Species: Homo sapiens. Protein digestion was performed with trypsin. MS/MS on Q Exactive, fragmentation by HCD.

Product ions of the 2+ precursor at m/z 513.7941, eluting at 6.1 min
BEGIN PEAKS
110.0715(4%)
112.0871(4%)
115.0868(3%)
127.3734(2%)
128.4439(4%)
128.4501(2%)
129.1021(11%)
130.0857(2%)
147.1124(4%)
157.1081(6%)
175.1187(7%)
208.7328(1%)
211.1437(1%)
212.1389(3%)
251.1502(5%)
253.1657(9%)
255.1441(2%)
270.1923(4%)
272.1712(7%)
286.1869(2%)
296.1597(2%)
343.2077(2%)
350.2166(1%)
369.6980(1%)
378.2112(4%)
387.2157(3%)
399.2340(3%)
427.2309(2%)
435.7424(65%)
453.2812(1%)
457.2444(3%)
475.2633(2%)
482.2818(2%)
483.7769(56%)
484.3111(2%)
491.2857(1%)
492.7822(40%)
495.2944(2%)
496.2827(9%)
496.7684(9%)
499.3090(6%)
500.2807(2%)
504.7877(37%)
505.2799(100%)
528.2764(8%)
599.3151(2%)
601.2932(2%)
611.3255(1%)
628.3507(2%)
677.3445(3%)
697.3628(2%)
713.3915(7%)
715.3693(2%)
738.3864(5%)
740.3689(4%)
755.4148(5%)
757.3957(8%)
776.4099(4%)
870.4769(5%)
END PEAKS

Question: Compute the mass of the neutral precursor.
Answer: Evaluating 2 × (m/z − 1.00728) gives 1025.574 Da.

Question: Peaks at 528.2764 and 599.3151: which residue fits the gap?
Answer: Spacing 71.0387 -> alanine (A), residue mass 71.0371.

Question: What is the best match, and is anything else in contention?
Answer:
1) LREEARPR - 99%

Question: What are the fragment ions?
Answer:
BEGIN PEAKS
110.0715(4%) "?"
112.0871(4%) "immonium R-NH3"
115.0868(3%) "?"
127.3734(2%) "?"
128.4439(4%) "?"
128.4501(2%) "?"
129.1021(11%) "?"
130.0857(2%) "?"
147.1124(4%) "?"
157.1081(6%) "y1-H2O"
175.1187(7%) "y1"
208.7328(1%) "?"
211.1437(1%) "?"
212.1389(3%) "?"
251.1502(5%) "?"
253.1657(9%) "b2-NH3"
255.1441(2%) "y2-NH3"
270.1923(4%) "b2"
272.1712(7%) "y2"
286.1869(2%) "?"
296.1597(2%) "?"
343.2077(2%) "?"
350.2166(1%) "?"
369.6980(1%) "b6-NH3++"
378.2112(4%) "b6++"
387.2157(3%) "?"
399.2340(3%) "b3"
427.2309(2%) "?"
435.7424(65%) "?"
453.2812(1%) "?"
457.2444(3%) "?"
475.2633(2%) "?"
482.2818(2%) "y4-NH3"
483.7769(56%) "?"
484.3111(2%) "?"
491.2857(1%) "?"
492.7822(40%) "?"
495.2944(2%) "?"
496.2827(9%) "?"
496.7684(9%) "?"
499.3090(6%) "y4"
500.2807(2%) "a4"
504.7877(37%) "precursor-H2O++"
505.2799(100%) "precursor-NH3++"
528.2764(8%) "b4"
599.3151(2%) "b5"
601.2932(2%) "?"
611.3255(1%) "y5-NH3"
628.3507(2%) "y5"
677.3445(3%) "?"
697.3628(2%) "?"
713.3915(7%) "?"
715.3693(2%) "?"
738.3864(5%) "b6-NH3"
740.3689(4%) "y6-NH3"
755.4148(5%) "b6"
757.3957(8%) "y6"
776.4099(4%) "?"
870.4769(5%) "?"
END PEAKS